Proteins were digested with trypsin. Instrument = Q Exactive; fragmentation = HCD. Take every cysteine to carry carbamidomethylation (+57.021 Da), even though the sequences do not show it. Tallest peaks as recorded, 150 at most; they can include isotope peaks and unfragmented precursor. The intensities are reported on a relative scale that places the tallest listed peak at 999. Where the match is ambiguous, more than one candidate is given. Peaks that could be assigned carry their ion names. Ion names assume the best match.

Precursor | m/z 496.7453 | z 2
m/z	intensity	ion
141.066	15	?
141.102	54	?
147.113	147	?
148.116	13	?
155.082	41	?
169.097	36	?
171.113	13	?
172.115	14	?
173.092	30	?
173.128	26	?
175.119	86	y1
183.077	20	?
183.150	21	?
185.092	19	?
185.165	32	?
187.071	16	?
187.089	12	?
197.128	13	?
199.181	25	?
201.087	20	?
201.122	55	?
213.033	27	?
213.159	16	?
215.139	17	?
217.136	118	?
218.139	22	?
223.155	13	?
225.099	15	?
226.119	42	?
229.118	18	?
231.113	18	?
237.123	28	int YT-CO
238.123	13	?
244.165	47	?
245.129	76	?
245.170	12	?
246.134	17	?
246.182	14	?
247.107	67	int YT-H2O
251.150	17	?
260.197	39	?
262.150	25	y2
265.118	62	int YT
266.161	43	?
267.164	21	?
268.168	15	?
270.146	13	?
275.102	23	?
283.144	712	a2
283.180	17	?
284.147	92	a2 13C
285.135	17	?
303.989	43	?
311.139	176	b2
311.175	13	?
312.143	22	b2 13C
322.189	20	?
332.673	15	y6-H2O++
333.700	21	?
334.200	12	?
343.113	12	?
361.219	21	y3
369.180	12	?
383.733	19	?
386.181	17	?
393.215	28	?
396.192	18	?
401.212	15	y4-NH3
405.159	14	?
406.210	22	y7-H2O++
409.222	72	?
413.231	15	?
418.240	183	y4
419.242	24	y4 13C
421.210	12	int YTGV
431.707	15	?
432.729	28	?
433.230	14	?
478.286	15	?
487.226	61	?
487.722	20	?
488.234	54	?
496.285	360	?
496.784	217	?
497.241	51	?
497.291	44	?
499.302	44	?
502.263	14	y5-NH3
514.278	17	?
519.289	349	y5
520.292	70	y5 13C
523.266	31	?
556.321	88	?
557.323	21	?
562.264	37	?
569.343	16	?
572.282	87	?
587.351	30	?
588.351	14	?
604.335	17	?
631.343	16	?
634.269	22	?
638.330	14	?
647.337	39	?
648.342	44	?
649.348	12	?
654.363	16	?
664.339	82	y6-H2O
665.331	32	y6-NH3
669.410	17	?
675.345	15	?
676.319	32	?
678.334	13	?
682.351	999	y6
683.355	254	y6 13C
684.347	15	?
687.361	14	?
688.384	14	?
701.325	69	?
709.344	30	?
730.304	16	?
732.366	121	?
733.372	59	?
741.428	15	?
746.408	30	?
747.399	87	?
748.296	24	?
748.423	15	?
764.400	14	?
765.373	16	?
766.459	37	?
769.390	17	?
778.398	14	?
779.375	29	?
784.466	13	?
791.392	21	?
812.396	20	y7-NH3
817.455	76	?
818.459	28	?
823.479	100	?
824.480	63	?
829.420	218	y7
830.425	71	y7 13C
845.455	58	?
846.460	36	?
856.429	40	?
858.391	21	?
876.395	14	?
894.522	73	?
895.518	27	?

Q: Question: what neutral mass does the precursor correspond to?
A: 991.476 Da, which is the difference m/z − 1.00728 multiplied by 2.

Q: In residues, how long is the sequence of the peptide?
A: Number of residues: 8.

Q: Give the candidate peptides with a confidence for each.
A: YFYTGVSR
Reliability: very high

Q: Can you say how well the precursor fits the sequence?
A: The calculated m/z comes out at 496.7454, for an error of -0.3 ppm.

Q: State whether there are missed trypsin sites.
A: It has none.

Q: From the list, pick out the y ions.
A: y1, y2, y3, y4, y5, y6 and y7.

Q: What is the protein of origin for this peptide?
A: BOLA class I histocompatibility antigen, alpha chain BL3-7 (P13753), residues 34 to 41; number of other genes with the same peptide: 39.